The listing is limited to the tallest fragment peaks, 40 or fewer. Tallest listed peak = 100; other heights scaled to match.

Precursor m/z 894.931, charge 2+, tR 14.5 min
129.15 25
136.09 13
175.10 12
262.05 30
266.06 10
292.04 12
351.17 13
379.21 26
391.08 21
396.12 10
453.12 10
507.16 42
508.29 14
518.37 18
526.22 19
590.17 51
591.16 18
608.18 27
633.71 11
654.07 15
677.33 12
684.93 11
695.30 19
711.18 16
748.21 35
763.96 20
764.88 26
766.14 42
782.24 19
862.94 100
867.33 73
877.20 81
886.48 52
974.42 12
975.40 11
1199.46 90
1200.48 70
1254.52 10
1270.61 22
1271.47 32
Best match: NM[+15.9949]EKAPQNENVGSQVK
P(correct): 90%
Next best: nothing close
PTMs: oxidation on M2; Molecular formula: C72H121N23O28S; Calculated mass: 1787.8472 Da; Explained intensity: 37%; Precursor neutral mass: 1787.847 Da
Peak labels: y1-H2O+ at 129.15, b2+ at 262.05, b3+ at 391.08, y5+ at 518.37, b5+ at 590.17, b5+ 13C at 591.16, y14++ at 764.88, y9+ at 974.42, y11+ at 1199.46, y11+ 13C at 1200.48, b11-NH3+ at 1254.52, y12+ at 1270.61, b11+ at 1271.47

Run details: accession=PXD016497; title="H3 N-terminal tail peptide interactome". The sample derives from Xenopus laevis. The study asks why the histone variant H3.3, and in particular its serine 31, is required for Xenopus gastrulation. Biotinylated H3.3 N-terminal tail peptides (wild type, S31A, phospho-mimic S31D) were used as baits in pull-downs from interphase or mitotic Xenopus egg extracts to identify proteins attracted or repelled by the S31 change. Sample details: material: egg extract; extract: biotinylated H3.3 N-terminal tail peptide pull-down, streptavidin beads. The protease here was trypsin. Fragmentation was carried out by HCD, with Orbitrap Fusion as the instrument. MS2 resolution: low (0.5 m/z tolerance).